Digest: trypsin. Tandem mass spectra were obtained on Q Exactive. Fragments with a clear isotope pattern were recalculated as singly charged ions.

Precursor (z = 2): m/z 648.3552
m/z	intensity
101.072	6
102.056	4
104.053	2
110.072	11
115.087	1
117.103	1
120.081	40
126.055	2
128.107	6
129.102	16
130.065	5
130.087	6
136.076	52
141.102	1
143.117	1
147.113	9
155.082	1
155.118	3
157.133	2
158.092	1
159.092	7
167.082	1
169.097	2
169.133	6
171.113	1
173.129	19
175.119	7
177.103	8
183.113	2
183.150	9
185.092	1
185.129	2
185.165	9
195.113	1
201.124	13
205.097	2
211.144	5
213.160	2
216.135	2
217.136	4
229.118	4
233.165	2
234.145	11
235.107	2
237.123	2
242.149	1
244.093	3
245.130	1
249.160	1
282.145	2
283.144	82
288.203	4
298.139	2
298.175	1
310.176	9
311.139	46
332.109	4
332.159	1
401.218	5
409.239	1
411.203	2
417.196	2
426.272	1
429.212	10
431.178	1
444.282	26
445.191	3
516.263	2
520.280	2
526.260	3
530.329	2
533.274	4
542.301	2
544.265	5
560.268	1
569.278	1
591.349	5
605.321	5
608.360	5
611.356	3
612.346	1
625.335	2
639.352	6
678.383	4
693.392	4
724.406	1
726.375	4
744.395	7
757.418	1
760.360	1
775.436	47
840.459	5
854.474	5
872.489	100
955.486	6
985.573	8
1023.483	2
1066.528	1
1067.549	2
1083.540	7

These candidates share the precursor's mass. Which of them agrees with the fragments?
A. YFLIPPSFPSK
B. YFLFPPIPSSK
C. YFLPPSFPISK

YFLPPSFPISK, candidate C.

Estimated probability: 99%
Ion assignments: 120.08 -> Imm-F; 129.10 -> y(1)-H2O; 130.09 -> y(1)-NH3; 136.08 -> Imm-Y; 147.11 -> y(1); 167.08 -> int PS-H2O; 173.13 -> int IS-CO; 183.11 -> int IS-H2O; 183.15 -> int LP-CO; 185.09 -> int PS; 195.11 -> int PP; 201.12 -> int IS; 211.14 -> int LP; 216.14 -> y(2)-H2O; 234.15 -> y(2); 235.11 -> int SF; 245.13 -> int FP; 282.15 -> int PPS; 283.14 -> a(2); 298.18 -> int PIS; 311.14 -> b(2); 332.16 -> int PSF; 426.27 -> y(4)-H2O; 429.21 -> int PPSF; 444.28 -> y(4); 542.30 -> int PSFPI; 591.35 -> y(5); 639.35 -> parent-H2O(2+); 678.38 -> y(6); 757.42 -> y(7)-H2O; 775.44 -> y(7); 854.47 -> y(8)-H2O; 872.49 -> y(8); 985.57 -> y(9)